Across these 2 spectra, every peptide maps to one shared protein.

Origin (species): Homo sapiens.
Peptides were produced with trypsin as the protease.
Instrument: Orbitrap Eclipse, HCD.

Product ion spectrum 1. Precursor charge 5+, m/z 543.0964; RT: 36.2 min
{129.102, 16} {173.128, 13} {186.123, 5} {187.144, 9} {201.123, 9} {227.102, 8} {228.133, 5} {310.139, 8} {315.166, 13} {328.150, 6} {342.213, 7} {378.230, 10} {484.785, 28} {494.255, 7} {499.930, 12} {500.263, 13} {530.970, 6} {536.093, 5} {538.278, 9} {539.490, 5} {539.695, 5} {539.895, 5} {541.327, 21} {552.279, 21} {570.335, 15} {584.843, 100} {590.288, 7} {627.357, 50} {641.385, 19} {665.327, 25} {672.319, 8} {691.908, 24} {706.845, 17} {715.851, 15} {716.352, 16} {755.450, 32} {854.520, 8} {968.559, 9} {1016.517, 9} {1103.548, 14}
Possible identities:
#1 KNVKEGC(cam)TVSPETISLNVKGPGLQR: 99%
Annotated peaks:
- y5, 570.335
- y6, 627.357
- y7, 755.450
- y7++, 378.230
- y8, 854.520
- y9, 968.559
- y9++, 484.785
- y10++, 541.327
- y11++, 584.843
- y12++, 641.385
- y13++, 691.908
- b3, 342.213
- b9, 1016.517
- b10, 1103.548
- b10++, 552.279
- b12++, 665.327
- b13++, 715.851
- b13-H2O++, 706.845
- p-H2O^5, 539.490
- p-NH3^5, 539.695
- int TV-CO, 173.128
- int KG, 186.123
- int TV, 201.123
- int PE, 227.102
- int LN, 228.133
- int PET-H2O, 310.139
- int KEG, 315.166
- int PET, 328.150
- p-NH3^5 13C, 539.895
- b13++ 13C, 716.352

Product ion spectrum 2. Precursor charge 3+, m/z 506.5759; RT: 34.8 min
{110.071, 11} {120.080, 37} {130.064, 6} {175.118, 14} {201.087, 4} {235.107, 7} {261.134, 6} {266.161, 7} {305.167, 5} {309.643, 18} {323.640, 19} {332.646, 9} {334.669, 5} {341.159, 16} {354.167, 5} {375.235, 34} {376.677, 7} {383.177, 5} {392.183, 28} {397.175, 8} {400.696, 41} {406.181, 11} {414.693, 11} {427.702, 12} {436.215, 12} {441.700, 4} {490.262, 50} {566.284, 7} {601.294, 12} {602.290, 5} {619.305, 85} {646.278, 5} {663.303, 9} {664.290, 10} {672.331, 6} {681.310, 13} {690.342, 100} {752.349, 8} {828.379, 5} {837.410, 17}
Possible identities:
#1 HKWNDFAEDSLR: 99%
Annotated peaks:
- y1, 175.118
- y3, 375.235
- y4, 490.262
- y5, 619.305
- y6, 690.342
- y7, 837.410
- b2, 266.161
- b4, 566.284
- b5, 681.310
- b5++, 341.159
- b6, 828.379
- b6++, 414.693
- y5-H2O, 601.294
- y6-H2O, 672.331
- b5-H2O, 663.303
- b5-NH3, 664.290
- b5-NH3++, 332.646
- b6-NH3++, 406.181
- b7-NH3++, 441.700
- int AE, 201.087
- immonium H, 110.071
- immonium F, 120.080

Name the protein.
Dynamin-like GTPase OPA1, mitochondrial (OPA1, O60313).

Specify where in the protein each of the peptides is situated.
KNVKEGCTVSPETISLNVKGPGLQR (369-393), HKWNDFAEDSLR (712-723).

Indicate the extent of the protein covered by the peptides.
The coverage comes to 37 of 960 residues, or 4%.